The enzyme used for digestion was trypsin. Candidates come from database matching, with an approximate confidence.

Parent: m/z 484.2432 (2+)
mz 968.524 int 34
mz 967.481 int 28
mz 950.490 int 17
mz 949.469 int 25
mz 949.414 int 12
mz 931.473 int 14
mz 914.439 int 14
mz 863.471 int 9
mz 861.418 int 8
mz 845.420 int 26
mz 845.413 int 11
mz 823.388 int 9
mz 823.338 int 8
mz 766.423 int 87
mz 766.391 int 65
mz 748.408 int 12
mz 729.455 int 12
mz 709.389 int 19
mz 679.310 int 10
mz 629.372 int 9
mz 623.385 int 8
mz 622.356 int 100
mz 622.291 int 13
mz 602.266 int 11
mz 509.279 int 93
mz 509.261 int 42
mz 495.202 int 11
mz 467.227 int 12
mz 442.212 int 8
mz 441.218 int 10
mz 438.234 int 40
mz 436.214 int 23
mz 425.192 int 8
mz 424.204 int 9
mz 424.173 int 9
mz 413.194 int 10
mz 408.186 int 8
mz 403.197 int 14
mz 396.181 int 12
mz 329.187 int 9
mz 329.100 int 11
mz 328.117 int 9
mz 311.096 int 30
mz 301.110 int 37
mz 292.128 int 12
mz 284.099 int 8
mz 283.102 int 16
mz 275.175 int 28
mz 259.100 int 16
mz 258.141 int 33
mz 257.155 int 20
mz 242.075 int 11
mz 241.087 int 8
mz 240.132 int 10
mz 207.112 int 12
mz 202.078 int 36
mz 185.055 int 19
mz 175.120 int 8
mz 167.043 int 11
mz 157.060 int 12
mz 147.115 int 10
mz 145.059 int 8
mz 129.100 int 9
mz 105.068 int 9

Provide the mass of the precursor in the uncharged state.
Multiplying (m/z − 1.00728) by 2 gives a neutral mass of 966.472 Da.

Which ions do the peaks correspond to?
{"147.115": "y1", "185.055": "b2-NH3", "242.075": "b3-NH3", "258.141": "y2-NH3", "259.100": "b3", "275.175": "y2", "329.187": "int(GSIA)", "438.234": "y3", "441.218": "b5-H2O", "509.279": "y4", "622.356": "y5", "709.389": "y6", "748.408": "y7-H2O", "766.423": "y7"}

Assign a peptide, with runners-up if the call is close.
SNGSIAYQK
P(correct): 99%

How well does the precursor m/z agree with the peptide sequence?
We calculate m/z 484.2458, so the error is -5.4 ppm.